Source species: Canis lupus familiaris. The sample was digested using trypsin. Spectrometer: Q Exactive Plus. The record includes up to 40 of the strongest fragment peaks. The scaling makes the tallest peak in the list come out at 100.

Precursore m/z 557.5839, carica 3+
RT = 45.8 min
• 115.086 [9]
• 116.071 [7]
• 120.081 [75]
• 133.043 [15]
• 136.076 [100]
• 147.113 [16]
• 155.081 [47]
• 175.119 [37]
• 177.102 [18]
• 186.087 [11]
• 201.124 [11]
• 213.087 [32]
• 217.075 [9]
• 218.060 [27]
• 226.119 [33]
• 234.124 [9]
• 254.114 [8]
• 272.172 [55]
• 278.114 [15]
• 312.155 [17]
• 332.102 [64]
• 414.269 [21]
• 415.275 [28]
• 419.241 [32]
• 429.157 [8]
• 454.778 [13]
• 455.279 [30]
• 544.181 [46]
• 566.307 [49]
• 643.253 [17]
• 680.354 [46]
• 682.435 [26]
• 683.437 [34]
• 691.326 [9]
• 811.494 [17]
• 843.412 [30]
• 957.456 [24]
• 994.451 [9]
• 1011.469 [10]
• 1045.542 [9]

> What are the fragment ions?
175.119 y1 +R | 272.172 y2 +P | 419.241 y3 +F | 566.307 y4 +F | 680.354 y5 +N | 843.412 y6 +Y | 957.456 y7 +N | 218.060 b2 +C[Carbamidomethyl]G | 332.102 b3 +N | 429.157 b4 +P | 544.181 b5 +D | 643.253 b6 +V | 1011.469 y8-NH3 | 133.043 a1 | 186.087 internal AN | 213.087 internal PD | 278.114 internal NY | 312.155 internal PDV | 120.081 imm F | 136.076 imm Y

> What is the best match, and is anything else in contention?
C[Carbamidomethyl]GNPDVANYNFFPR
Estimated confidence: 99%

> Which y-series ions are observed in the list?
y1, y2, y3, y4, y5, y6 and y7.

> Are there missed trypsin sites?
None were missed.

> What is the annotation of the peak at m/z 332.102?
The identity of the m/z 332.102 peak is b3: the first 3 residues (CGN), charge 1+.